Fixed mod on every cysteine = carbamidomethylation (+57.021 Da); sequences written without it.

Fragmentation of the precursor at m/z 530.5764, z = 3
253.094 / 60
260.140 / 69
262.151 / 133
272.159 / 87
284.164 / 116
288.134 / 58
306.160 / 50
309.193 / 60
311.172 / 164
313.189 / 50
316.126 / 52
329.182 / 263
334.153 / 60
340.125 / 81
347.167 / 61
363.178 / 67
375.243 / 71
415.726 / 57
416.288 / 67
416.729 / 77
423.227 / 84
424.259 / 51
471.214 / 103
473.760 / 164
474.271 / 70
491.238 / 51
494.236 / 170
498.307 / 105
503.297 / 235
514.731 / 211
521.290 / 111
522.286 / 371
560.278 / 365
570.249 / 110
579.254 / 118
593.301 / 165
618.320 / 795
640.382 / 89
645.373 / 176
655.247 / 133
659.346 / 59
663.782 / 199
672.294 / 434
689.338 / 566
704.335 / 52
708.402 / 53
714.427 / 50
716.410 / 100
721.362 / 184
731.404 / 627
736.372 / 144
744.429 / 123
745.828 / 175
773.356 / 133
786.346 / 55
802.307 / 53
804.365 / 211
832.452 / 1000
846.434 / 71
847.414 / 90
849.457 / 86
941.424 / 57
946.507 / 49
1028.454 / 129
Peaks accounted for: 306.16 y2 +MR, 363.18 y3 +G, 491.24 y4 +Q, 689.34 y6 +PT, 804.37 y7 +D, 941.42 y8 +H, 471.21 y8 2+, 1028.45 y9 +S, 514.73 y9 2+, 579.25 y10 2+ +E, 672.29 y11 2+ +W, 745.83 y12 2+ +F, 786.35 b6, 288.13 y5-NH3 2+, 570.25 y10-H2O 2+, 663.78 y11-NH3 2+, 340.13 internal SHD
Shortlist:
* VFWESHDPTQGMR	99%
Error: -1.2 ppm; Explained intensity: 27%; Taxon: Myxococcus xanthus; Observed mass: 1588.707 Da; Order not fixed by the main ion series: P8-T9, M12-R13
Probably mixed in: GGITLDQLSR (2+), giving 262.15 y2, 329.18 b4, 618.32 y5, 731.40 y6, 832.45 y7

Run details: The sample analysed here came from Myxococcus xanthus. Digest: trypsin. Mass spectrometer: Orbitrap Exploris 480. Fragmentation method: HCD.